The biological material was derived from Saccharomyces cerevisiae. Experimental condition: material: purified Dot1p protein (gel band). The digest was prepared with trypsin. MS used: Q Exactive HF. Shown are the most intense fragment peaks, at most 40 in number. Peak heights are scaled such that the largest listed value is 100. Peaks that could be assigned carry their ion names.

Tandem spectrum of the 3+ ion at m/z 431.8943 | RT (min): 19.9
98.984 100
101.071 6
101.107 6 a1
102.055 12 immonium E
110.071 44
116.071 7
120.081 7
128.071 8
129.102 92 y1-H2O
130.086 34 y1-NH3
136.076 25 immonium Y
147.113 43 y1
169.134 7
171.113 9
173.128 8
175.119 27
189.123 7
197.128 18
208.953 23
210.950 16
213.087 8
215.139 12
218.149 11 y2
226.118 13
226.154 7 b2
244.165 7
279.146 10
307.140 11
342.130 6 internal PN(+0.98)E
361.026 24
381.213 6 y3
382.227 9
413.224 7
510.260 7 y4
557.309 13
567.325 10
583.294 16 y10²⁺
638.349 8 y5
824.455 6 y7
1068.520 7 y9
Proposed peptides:
  KPN(+0.98)ESVKEYAK (0.95)
Monoisotopic mass: 1292.6612 Da
Precursor error: -0.1 ppm
Bonds covered: 8 of 10
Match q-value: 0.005
From protein: Serine/threonine-protein kinase HRK1 (HRK1, Q08732)
Location: 250-260
Neutral mass: 1292.661 Da